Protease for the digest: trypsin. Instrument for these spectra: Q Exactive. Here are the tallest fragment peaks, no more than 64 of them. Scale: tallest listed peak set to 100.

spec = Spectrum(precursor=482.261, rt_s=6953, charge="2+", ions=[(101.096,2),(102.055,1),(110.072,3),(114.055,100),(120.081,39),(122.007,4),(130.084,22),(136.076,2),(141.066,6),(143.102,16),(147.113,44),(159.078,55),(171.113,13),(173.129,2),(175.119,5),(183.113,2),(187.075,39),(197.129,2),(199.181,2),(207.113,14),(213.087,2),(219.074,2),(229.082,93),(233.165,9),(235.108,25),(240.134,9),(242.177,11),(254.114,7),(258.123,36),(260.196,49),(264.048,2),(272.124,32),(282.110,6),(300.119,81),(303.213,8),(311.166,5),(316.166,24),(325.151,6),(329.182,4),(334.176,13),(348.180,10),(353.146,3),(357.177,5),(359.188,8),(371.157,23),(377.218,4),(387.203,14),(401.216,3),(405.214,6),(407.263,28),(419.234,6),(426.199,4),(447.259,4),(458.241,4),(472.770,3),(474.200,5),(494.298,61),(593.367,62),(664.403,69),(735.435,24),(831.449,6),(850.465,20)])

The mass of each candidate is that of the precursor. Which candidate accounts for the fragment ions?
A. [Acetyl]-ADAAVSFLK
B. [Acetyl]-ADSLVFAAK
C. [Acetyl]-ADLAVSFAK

[Acetyl]-ADAAVSFLK, candidate A.

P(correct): 99%
Interpreted peaks: b1 (114.055) | Imm-F (120.081) | y1-NH3 (130.084) | y1 (147.113) | internal AV (171.113) | internal SF-CO (207.113) | b2 (229.082) | internal SF (235.108) | y2 (260.196) | a3 (272.124) | b3-H2O (282.110) | b3 (300.119) | internal VSF-H2O (316.166) | internal AAVS (329.182) | internal VSF (334.176) | b4-H2O (353.146) | internal DAAV (357.177) | b4 (371.157) | internal AVSF (405.214) | y3 (407.263) | internal VSFL (447.259) | y4 (494.298) | y5 (593.367) | y6 (664.403) | y7 (735.435) | y8 (850.465)